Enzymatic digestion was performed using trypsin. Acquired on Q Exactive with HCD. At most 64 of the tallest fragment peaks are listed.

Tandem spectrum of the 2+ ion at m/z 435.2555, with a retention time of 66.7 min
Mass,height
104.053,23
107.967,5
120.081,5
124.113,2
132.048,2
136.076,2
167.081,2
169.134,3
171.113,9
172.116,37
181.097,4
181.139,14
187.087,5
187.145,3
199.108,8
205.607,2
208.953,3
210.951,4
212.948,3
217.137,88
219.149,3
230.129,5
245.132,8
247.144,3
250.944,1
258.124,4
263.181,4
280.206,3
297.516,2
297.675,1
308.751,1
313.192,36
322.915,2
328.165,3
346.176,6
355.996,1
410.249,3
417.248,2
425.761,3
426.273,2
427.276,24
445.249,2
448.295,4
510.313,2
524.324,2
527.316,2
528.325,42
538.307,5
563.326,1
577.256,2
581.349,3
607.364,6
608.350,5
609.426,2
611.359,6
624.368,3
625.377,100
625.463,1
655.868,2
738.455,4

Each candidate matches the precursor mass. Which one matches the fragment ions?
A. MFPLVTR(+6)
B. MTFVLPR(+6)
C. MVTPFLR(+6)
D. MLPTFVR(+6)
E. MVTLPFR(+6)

D
Matched b and y ions: 2 for A, 2 for B, 2 for C, 8 for D and 3 for E.

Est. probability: 0.99
Explained peaks: [(181.139, "y1"), (280.206, "y2"), (427.276, "y3"), (528.325, "y4"), (625.377, "y5"), (313.192, "y5^2"), (738.455, "y6"), (245.132, "b2"), (263.181, "y2-NH3"), (410.249, "y3-NH3"), (510.313, "y4-H2O"), (607.364, "y5-H2O"), (608.350, "y5-NH3"), (217.137, "a2"), (171.113, "int(PT-CO)"), (181.097, "int(PT-H2O)"), (199.108, "int(PT)"), (219.149, "int(FV-CO)"), (247.144, "int(FV)"), (328.165, "int(PTF-H2O)"), (346.176, "int(PTF)"), (104.053, "M immonium"), (120.081, "F immonium")]